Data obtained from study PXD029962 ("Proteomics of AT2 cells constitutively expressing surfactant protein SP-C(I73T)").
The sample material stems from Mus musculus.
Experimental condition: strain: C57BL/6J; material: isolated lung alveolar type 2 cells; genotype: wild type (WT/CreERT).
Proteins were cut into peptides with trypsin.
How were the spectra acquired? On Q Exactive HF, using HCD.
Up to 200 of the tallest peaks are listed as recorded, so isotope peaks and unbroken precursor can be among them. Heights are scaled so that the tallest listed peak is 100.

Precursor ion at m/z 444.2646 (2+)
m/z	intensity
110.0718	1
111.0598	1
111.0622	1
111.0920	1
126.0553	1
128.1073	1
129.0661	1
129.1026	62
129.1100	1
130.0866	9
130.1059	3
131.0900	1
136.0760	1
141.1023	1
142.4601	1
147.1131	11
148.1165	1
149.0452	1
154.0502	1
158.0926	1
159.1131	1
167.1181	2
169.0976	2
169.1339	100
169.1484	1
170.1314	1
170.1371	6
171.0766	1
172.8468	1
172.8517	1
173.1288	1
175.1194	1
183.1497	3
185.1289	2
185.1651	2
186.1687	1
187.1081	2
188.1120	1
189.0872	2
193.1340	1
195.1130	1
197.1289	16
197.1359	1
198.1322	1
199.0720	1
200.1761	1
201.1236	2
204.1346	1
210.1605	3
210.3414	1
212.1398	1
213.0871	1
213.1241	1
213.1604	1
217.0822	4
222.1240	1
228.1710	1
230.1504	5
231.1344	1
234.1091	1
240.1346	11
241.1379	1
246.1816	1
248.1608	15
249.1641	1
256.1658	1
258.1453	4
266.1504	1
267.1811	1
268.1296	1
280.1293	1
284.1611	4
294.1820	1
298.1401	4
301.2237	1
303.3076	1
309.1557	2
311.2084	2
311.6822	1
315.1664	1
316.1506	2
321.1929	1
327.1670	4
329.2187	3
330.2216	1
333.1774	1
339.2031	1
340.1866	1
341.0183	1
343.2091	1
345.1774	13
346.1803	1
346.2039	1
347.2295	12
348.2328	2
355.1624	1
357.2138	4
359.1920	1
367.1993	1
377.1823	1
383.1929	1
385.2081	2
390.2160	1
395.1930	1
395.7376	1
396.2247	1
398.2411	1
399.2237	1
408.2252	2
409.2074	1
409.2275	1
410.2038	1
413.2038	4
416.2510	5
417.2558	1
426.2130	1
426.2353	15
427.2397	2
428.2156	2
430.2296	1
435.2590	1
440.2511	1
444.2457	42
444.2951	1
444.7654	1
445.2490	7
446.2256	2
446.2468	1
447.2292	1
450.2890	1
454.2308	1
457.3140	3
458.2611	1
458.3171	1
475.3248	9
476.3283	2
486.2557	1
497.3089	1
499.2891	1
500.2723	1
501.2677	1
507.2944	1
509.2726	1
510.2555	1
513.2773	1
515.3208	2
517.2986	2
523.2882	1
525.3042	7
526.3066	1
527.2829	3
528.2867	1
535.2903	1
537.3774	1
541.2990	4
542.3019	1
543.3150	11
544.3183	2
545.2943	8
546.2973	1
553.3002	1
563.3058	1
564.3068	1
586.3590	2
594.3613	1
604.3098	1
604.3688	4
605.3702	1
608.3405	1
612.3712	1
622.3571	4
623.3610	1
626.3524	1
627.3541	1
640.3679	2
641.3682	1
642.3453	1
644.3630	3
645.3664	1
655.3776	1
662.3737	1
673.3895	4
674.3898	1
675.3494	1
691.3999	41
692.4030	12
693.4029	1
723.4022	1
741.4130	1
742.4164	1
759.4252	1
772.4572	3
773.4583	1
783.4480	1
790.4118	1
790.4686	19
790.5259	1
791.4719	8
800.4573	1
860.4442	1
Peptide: PVSEKVTK
P(correct): 0.99
Also possible: none close
Modifications: none
Elemental formula: C39H70N10O13
Precursor error: +2.5 ppm
Intensity explained: 78%
Backbone bonds with an ion: 7 of 7
Protein's organism: Bos taurus
Peak labels:
mz,ion
129.1026,y1-H2O
130.0866,y1-NH3
130.1059,y1-H2O isotope
131.0900,y1-NH3 isotope
147.1131,y1
148.1165,y1 isotope
159.1131,VS-CO internal
169.0976,VS-H2O internal
169.1339,a2
170.1371,a2 isotope
173.1288,VT-CO internal
187.1081,VS internal
188.1120,VS internal isotope
189.0872,SE-CO internal
197.1289,b2
198.1322,b2 isotope
199.0720,SE-H2O internal
200.1761,KV-CO internal
201.1236,VT internal
217.0822,SE internal
228.1710,KV internal
230.1504,y2-H2O
231.1344,y2-NH3
240.1346,EK-H2O internal
241.1379,EK-H2O internal isotope
248.1608,y2
249.1641,y2 isotope
256.1658,a3
258.1453,EK internal
266.1504,b3-H2O
284.1611,b3
298.1401,VSE-H2O internal
311.6822,b6-H2O++
316.1506,VSE internal
327.1670,SEK-H2O internal
329.2187,y3-H2O
330.2216,y3-H2O isotope
339.2031,EKV-H2O internal
345.1774,SEK internal
346.1803,SEK internal isotope
346.2039,y6++
347.2295,y3
348.2328,y3 isotope
357.2138,EKV internal
385.2081,a4
395.1930,b4-H2O
395.7376,y7++
413.2038,b4
435.2590,parent-H2O++
444.2457,VSEK internal
445.2490,VSEK internal isotope
457.3140,y4-H2O
458.2611,EKVT internal
458.3171,y4-H2O isotope
475.3248,y4
476.3283,y4 isotope
523.2882,b5-H2O
541.2990,b5
542.3019,b5 isotope
586.3590,y5-H2O
604.3688,y5
605.3702,y5 isotope
612.3712,a6
622.3571,b6-H2O
623.3610,b6-H2O isotope
640.3679,b6
641.3682,b6 isotope
673.3895,y6-H2O
674.3898,y6-H2O isotope
691.3999,y6
692.4030,y6 isotope
693.4029,y6 2nd isotope
723.4022,b7-H2O
741.4130,b7
742.4164,b7 isotope
772.4572,y7-H2O
773.4583,y7-H2O isotope
790.4686,y7
791.4719,y7 isotope